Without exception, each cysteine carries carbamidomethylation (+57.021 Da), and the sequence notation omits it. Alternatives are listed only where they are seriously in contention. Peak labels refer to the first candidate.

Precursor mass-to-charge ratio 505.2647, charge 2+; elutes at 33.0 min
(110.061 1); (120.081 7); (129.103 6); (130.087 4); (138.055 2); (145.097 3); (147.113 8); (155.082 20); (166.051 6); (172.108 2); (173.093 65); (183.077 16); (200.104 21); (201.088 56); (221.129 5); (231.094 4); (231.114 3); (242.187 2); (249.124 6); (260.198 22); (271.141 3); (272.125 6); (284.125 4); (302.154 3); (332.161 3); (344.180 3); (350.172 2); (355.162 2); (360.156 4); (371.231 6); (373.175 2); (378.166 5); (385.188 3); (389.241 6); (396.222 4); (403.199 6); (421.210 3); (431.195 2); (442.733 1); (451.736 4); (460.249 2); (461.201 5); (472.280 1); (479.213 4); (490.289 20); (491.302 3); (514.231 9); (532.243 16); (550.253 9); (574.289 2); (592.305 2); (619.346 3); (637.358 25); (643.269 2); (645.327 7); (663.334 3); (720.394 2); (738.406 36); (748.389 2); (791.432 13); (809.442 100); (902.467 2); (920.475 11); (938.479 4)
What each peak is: y1 +K 147.113 | y2 +I 260.198 | y3 +E 389.241 | y4 +T 490.289 | y5 +F 637.358 | y6 +T 738.406 | y7 +A 809.442 | y8 +Q[Deamidated] 938.479 | b2 +AQ[Deamidated] 201.088 | b3 +A 272.125 | b4 +T 373.175 | y1-H2O 129.103 | y1-NH3 130.087 | y2-H2O 242.187 | y3-H2O 371.231 | y4-H2O 472.280 | y5-H2O 619.346 | y6-H2O 720.394 | y7-H2O 791.432 | y7-H2O++ 396.222 | y8-H2O 920.475 | b2-H2O 183.077 | b4-H2O 355.162 | a2 173.093 | int TF-CO 221.129 | int TF-H2O 231.114 | int TF 249.124 | int TFT-H2O 332.161 | int TEI 344.180 | int TFT 350.172 | int FTE-H2O 360.156 | int FTE 378.166 | int ATFT 421.210 | int TFTE 479.213 | imm F 120.081
Peptide candidates: {"AQ[Deamidated]ATFTEIK": "99%"}
Mods: deamidation on Q2; Chemical formula: C45H72N10O16; Mass error: +2.0 ppm; From protein: Complexin-4 (CPLX4, Q7Z7G2); Protein's organism: Homo sapiens; Residues the ladder does not order: none

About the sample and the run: The sample was sourced from Homo sapiens. The proteins were cleaved with trypsin. Fragmentation by HCD.